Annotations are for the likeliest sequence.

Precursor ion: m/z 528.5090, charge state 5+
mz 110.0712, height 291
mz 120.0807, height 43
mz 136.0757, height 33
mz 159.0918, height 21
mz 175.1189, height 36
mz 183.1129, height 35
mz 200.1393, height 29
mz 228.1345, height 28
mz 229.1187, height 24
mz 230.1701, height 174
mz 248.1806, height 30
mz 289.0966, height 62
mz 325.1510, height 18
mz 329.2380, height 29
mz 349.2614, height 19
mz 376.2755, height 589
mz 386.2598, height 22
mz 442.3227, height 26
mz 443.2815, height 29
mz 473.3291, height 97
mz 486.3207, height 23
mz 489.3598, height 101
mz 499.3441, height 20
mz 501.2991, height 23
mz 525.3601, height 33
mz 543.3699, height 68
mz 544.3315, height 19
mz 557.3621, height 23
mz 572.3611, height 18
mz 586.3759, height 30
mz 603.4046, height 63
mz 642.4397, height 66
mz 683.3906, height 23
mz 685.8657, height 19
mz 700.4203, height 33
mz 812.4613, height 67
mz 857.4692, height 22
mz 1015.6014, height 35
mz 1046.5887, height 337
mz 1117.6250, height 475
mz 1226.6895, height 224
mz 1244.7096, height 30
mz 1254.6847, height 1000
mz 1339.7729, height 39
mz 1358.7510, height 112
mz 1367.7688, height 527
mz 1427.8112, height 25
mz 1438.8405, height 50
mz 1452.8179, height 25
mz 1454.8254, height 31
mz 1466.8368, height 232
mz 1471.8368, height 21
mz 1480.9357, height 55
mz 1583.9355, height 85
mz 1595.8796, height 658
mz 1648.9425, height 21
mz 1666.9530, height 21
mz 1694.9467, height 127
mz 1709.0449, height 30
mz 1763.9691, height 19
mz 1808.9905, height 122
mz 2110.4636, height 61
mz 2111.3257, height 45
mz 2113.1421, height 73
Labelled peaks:
y1 +K[+229.1629] 376.2755
y2 +I 489.3598
y3 +N 603.4046
b5 1046.5887
b6 +A 1117.6250
b7 +H 1254.6847
b8 +L 1367.7688
b9 +V 1466.8368
b10 +E 1595.8796
b11 +V 1694.9467
b12 +N 1808.9905
y3-NH3 586.3759
y4-NH3 700.4203
a7 1226.6895
a8 1339.7729
a9 1438.8405
a11 1666.9530
int(NL-CO) 200.1393
int(NL) 228.1345
int(VE) 229.1187
imm H 110.0712
intact tag 230.1701
Possible peptides:
1. [+229.1629]-TK[+229.1629]ENDAHLVEVNLNNIK[+229.1629] (prob. 99%)
Molecular formula: C107[13C]12H199N28[15N]3O35; Monoisotopic mass: 2637.5058 Da; Matched intensity: 76%; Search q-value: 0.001; Species: Homo sapiens; Residues whose order the peaks leave open: T1-D5, L13-N14

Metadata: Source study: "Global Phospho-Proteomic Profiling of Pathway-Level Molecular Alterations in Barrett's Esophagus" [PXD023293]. Sample source (organism): Homo sapiens. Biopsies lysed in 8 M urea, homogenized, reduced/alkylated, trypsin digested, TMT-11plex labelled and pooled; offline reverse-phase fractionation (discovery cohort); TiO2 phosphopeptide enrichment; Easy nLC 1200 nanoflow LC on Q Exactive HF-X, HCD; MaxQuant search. Conditions of this sample: material: esophageal biopsy; multiplexed: Barrett's esophagus, paired adjacent normal and non-Barrett's control biopsies. Digestion enzyme: trypsin. Instrument = Q Exactive HF-X. Fragments with a clear isotope pattern were recalculated as singly charged ions.